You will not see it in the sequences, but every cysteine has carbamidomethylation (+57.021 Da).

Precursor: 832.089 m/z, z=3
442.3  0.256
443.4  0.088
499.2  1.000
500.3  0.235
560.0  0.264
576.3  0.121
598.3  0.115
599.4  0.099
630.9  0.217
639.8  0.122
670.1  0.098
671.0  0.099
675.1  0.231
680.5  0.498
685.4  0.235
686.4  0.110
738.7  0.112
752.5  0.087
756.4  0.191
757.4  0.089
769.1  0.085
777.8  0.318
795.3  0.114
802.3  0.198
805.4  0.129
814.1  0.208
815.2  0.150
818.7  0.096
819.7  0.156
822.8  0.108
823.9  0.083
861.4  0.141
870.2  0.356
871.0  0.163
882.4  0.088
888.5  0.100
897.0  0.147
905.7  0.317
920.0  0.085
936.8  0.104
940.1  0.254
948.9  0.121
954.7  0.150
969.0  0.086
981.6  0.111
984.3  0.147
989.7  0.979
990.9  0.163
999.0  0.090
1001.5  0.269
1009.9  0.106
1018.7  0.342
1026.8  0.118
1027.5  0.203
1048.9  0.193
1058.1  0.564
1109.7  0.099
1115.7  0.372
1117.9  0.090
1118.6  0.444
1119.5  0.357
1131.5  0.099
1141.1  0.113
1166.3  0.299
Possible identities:
  TIM[+15.9949]TLSSWATSSVEEVASVGPGIR [strong]
Mods: oxidation on M3
Monoisotopic mass: 2493.2421 Da
Bonds covered: 6 of 23
Neutral mass: 2493.245 Da
Order not shown by the fragments: T1-L5, S6-V16, P21-R24
Explained peaks: y4 at 442.3 | y5 at 499.2 | y6 at 598.3 | y7 at 685.4 | y8 at 756.4 | b5 at 576.3 | b16 2+ at 870.2 | b17 2+ at 905.7 | b18 2+ at 948.9 | b19-H2O 2+ at 989.7 | y4 iso1 at 443.4 | y5 iso1 at 500.3 | y7 iso1 at 686.4 | y8 iso1 at 757.4

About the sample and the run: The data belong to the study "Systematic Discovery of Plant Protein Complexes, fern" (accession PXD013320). This sample is of Ceratopteris richardii origin. Sample conditions: run type: fraction series; material: frond extract; extract: native extract, size exclusion chromatography. The protease here was trypsin. Acquisition was done on Orbitrap Fusion. The fragment scans are low resolution (about ±0.5 m/z).